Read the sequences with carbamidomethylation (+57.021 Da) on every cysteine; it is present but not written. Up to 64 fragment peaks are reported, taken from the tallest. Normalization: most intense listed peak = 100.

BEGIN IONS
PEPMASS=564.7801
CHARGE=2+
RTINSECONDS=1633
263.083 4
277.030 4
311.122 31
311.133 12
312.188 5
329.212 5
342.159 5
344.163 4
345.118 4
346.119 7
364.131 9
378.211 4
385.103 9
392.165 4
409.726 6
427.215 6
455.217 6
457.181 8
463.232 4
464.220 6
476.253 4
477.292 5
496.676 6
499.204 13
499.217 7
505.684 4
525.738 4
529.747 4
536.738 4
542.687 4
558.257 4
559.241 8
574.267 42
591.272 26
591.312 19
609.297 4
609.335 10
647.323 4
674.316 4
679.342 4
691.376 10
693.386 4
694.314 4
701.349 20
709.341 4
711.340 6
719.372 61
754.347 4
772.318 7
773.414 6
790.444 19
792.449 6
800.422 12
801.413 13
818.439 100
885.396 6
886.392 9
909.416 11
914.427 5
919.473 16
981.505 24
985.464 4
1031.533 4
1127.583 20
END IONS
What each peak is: 311.12 y2 | 312.19 b3-NH3 | 329.21 b3 | 409.73 b7^2 | 591.31 b5 | 691.38 a6 | 701.35 b6-H2O | 719.37 b6 | 790.44 a7 | 800.42 b7-H2O | 801.41 b7-NH3 | 818.44 b7 | 981.51 b8
Hits:
#1 KVTFDQVYE | strong
Molecular formula: C52H77N11O17
Precursor mass error: -3.8 ppm
Species: Caulobacter vibrioides
Observed mass: 1127.546 Da
Peptide ends: one end was not made by the enzyme
Residues the ladder does not order: K1-T3, F4-D5

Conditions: The material is from Caulobacter vibrioides NA1000. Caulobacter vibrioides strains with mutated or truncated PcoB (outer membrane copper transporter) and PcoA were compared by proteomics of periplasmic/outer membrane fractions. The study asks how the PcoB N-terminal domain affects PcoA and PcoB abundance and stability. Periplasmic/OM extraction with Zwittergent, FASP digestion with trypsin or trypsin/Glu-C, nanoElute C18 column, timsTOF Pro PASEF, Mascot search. Sample conditions: strain: NA1000; medium: PYE. Cleavage enzyme: trypsin. Instrument: timsTOF Pro.